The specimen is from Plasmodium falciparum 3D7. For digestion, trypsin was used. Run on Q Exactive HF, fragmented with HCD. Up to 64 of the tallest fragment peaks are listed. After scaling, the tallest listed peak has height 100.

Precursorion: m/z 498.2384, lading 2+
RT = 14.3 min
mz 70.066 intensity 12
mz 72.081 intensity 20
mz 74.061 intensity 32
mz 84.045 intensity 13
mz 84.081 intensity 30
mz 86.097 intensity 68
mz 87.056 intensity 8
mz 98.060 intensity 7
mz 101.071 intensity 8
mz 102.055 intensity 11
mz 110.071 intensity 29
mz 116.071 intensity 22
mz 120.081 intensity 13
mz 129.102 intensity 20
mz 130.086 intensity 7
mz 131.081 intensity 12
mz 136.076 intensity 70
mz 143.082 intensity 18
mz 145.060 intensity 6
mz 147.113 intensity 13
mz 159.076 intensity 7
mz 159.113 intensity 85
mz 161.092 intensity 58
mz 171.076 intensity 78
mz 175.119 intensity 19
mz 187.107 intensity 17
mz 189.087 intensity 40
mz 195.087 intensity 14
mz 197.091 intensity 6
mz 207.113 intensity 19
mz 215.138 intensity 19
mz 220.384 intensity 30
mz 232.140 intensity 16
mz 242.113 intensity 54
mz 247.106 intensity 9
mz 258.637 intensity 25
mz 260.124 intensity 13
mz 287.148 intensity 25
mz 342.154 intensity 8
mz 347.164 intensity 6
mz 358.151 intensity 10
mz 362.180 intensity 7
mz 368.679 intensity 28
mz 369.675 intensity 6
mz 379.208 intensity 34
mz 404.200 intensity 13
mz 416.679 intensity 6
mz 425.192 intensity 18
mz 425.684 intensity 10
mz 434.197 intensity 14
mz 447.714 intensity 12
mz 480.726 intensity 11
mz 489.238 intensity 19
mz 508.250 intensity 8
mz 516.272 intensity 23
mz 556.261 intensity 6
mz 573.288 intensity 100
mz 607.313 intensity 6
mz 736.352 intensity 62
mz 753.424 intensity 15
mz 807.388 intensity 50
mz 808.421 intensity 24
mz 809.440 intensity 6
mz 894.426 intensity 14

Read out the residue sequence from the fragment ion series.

A precursor at m/z 498.2384 with charge 2+ means a neutral mass of 994.462 Da.

The y series goes from the C-terminus, and its starting value is water plus a proton (19.018):
y1 175.119: +156.101 = R
y2 232.140: +57.021 = G
y3 379.208: +147.068 = F
y4 516.272: +137.064 = H
y5 573.288: +57.016 = G
y6 736.352: +163.064 = Y
y7 807.388: +71.036 = A
y8 894.426: +87.038 = S
Last y ion to whole peptide (MH+): 101.04 = T

b fragments, read from the N-terminus, starting with one proton (1.007):
b2 189.087: +188.080 = a mass that would fit G + M, or S + T
b3 260.124: +71.037 = A

The peptide TSAYGHFGR is the match, with a theoretical mass of 994.462 Da.

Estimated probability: 99%
Assignments:
74.061	a1+
110.071	imm H
120.081	imm F
131.081	int(SA-CO)
136.076	imm Y
159.076	int(SA)
161.092	a2+
171.076	b2-H2O+
175.119	y1+
189.087	b2+
195.087	int(GH)
232.140	y2+
242.113	b3-H2O+
258.637	y4++
260.124	b3+
287.148	y5++
342.154	int(GHF)
358.151	int(YGH)
362.180	y3-NH3+
368.679	y6++
379.208	y3+
404.200	y7++
447.714	y8++
516.272	y4+
556.261	y5-NH3+
573.288	y5+
736.352	y6+
807.388	y7+
894.426	y8+